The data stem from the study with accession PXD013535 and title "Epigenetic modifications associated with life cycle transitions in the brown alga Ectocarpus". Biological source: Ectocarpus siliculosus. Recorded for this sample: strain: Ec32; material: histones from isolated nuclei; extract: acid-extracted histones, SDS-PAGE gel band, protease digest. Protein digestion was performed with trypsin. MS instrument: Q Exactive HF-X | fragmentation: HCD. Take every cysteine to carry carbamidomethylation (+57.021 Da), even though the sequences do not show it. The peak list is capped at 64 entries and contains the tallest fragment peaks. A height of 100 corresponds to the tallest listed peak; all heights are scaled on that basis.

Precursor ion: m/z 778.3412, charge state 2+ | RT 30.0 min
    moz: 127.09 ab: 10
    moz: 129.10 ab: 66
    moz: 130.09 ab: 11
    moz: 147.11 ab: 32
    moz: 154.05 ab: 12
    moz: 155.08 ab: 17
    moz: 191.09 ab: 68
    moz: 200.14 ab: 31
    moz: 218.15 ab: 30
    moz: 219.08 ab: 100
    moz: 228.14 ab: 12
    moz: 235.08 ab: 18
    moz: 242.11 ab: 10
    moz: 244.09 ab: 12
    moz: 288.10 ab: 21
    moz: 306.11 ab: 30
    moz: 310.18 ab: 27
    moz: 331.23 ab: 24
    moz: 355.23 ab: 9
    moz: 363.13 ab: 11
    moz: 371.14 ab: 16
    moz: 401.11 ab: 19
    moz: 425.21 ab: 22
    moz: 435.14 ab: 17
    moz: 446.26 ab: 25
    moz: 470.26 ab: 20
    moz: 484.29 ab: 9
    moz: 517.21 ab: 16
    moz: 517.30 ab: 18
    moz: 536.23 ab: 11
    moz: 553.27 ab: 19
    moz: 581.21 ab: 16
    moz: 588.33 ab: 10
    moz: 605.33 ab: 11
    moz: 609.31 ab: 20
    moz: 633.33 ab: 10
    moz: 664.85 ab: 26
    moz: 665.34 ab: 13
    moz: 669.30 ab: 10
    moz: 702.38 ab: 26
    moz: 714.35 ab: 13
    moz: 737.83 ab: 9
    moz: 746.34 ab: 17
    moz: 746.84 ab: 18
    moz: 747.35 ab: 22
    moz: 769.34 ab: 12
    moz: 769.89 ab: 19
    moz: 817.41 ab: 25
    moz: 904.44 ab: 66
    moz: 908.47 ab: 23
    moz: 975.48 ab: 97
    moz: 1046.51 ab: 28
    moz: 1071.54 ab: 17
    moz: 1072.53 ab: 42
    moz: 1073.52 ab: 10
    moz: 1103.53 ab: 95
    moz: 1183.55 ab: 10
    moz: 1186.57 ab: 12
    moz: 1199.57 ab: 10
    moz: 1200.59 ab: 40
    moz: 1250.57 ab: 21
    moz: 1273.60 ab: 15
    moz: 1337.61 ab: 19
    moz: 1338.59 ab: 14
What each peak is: {"y(1)": 147.11, "y(2)": 218.15, "y(3)": 331.23, "y(4)": 446.26, "y(5)": 517.30, "y(6)": 588.33, "y(7)": 702.38, "y(8)": 817.41, "y(9)": 904.44, "y(10)": 975.48, "y(11)": 1046.51, "y(12)": 1103.53, "y(13)": 1250.57, "y(14)": 1337.61, "y(14)(2+)": 669.30, "b(2)": 219.08, "b(3)": 306.11, "b(6)": 581.21, "y(1)-H2O": 129.10, "y(1)-NH3": 130.09, "y(2)-H2O": 200.14, "y(13)-CH4SO": 1186.57, "y(14)-CH4SO": 1273.60, "b(2)-CH4SO": 155.08, "b(3)-CH4SO": 242.11, "b(3)-H2O": 288.10, "b(4)-H2O": 435.14, "b(6)-CH4SO": 517.21, "a(2)": 191.09, "parent-H2O(2+)": 769.34, "internal SM(+15.99)": 235.08, "internal ASM(+15.99)G": 363.13}
Putative IDs:
1. M(+15.99)ASM(+15.99)GAASDNAADLAK 0.99
Molecular formula: C60H102N18O26S2
Precursor mass error: +1.6 ppm
Backbone bonds with an ion: 14 of 15
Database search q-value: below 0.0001
Protein's organism: Ectocarpus siliculosus
Stretches of unproven order: M1-A2